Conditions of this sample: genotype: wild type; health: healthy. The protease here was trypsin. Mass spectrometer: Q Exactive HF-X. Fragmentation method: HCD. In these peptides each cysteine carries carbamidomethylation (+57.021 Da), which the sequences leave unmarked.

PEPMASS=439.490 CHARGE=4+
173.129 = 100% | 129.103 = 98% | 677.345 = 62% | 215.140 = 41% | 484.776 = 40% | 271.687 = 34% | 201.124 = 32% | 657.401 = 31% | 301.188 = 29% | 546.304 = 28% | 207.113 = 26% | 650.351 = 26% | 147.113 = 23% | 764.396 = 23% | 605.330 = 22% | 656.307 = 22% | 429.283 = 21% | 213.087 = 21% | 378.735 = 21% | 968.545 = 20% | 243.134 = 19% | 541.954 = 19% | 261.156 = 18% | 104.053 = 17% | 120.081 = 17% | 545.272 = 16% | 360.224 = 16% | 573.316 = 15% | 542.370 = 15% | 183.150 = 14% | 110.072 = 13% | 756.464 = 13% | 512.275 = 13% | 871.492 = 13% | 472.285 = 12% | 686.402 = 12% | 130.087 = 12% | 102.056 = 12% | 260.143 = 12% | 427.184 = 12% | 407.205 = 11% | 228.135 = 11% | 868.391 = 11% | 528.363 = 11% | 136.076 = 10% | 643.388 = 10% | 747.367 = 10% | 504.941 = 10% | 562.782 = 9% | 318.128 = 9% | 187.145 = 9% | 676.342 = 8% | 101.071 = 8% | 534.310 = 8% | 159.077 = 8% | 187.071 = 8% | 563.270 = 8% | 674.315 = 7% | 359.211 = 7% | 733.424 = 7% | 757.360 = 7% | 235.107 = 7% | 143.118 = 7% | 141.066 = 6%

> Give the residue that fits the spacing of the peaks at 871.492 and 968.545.
Observed difference: 97.053. Matching residue: proline (P). Residue mass: 97.053.

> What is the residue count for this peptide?
Residues: 16.

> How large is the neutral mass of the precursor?
With 1.00728 as the proton mass, (m/z − 1.00728) × 4 = 1753.931 Da.

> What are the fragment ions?
ion	m/z
imm. E	102.056
imm. M	104.053
y1-H2O	129.103
y1-NH3	130.087
y1	147.113
a2	215.140
b2	243.134
y5^2	271.687
y3	301.188
int MKV	359.211
y7^2	378.735
int PDVD	427.184
y4	429.283
y9^2	484.776
y14^3	504.941
y10^2	534.310
y5	542.370
y6	657.401
y7	756.464
y8	871.492
y9	968.545

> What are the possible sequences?
IEGEMKVPDVDIKGPK
Confidence: 0.99

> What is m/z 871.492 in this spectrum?
The peak at m/z 871.492 comes from y8, that is, the last 8 residues (DVDIKGPK), charge 1+.

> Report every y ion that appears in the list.
y1, y3, y4, y5, y6, y7, y8, y9, y10 and y14.

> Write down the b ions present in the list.
b2.